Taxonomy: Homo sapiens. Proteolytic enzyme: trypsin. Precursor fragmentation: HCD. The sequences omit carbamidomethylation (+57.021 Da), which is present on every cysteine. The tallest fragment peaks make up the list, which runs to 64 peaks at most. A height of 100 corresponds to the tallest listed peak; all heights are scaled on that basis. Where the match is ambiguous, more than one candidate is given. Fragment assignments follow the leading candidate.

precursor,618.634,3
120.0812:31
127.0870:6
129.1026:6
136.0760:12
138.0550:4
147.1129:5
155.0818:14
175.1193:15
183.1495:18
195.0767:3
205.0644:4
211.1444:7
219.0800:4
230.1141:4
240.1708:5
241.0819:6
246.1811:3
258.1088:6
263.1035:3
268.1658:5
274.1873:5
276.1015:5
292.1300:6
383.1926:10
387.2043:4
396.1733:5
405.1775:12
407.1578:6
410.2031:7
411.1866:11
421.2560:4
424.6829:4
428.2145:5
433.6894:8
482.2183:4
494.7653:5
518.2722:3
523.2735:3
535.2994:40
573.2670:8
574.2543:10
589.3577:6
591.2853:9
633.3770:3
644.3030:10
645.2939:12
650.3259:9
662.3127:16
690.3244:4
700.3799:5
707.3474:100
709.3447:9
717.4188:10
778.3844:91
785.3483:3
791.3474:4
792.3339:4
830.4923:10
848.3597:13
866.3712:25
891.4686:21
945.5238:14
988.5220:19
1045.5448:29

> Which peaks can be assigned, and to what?
175.1193 y1, 274.1873 y2, 421.2560 y3, 535.2994 y4, 650.3259 y5, 707.3474 y6, 778.3844 y7, 891.4686 y8, 988.5220 y9, 494.7653 y9^2, 1045.5448 y10, 523.2735 y10^2, 258.1088 b2, 428.2145 b4, 662.3127 b6, 866.3712 b8, 518.2722 y4-17, 690.3244 y6-17, 241.0819 b2-17, 410.2031 b4-18, 411.1866 b4-17, 573.2670 b5-18, 574.2543 b5-17, 644.3030 b6-18, 645.2939 b6-17, 791.3474 b7-18, 848.3597 b8-18, 230.1141 a2, 127.0870 internal-GP-28, 155.0818 internal-GP, 183.1495 internal-PL-28, 205.0644 internal-M[Oxidation]G, 211.1444 internal-PL, 219.0800 internal-AM[Oxidation], 268.1658 internal-GPL, 276.1015 internal-AM[Oxidation]G, 120.0812 immonium F, 136.0760 immonium Y

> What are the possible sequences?
QEGLYAM[Oxidation]GPLAGDNFVR - 99%

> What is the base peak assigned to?
The ion y6 accounts for m/z 707.3474: the last 6 residues (GDNFVR), charge 1+.